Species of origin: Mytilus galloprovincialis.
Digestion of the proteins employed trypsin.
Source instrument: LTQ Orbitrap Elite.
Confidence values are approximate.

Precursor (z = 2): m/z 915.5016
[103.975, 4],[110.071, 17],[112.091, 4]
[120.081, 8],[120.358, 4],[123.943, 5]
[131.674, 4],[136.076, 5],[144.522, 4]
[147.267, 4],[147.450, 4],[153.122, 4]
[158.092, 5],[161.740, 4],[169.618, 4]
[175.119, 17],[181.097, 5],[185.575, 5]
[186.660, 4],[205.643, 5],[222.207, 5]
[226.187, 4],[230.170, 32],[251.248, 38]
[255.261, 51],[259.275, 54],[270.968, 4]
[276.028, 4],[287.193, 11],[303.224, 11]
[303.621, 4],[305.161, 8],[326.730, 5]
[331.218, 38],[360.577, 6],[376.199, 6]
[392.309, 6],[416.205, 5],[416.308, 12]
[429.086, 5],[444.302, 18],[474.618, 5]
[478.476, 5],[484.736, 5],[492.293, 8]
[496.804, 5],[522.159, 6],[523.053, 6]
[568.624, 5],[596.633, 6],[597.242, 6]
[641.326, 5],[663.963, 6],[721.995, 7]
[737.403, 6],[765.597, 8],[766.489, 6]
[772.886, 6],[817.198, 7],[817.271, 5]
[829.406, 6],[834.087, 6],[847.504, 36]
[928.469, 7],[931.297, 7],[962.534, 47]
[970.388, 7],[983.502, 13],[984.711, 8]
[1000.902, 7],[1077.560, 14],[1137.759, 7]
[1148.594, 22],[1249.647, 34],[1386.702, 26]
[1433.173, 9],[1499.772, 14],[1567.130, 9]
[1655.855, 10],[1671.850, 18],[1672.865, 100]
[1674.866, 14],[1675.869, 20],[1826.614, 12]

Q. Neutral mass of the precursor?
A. With 1.00728 as the proton mass, (m/z − 1.00728) × 2 = 1828.989 Da.

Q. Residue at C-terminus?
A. Arginine, written R.

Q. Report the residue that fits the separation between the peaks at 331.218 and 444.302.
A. The peaks are 113.084 apart, matching leucine or isoleucine (L/I) with residue mass 113.084.

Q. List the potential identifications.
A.
  (+229.16)-TIHTADDLLEVAFR (99%)

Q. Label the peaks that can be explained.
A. immonium H (110.071), immonium F (120.081), y1-17 (158.092), y1 (175.119), tag ion (230.170), a1 (303.224), y2-17 (305.161), b1 (331.218), y3-17 (376.199), a2 (416.308), b2 (444.302), y4 (492.293), y7 (847.504), y8 (962.534), b7 (983.502), y9 (1077.560), y10 (1148.594), y11 (1249.647), y12 (1386.702), y13 (1499.772)

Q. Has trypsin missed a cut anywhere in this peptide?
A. No missed sites.

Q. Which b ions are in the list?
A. b1, b2 and b7.

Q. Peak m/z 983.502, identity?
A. That peak, m/z 983.502, is b7: the first 7 residues (TIHTADD), charge 1+.

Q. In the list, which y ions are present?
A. y1, y4, y7, y8, y9, y10, y11, y12 and y13.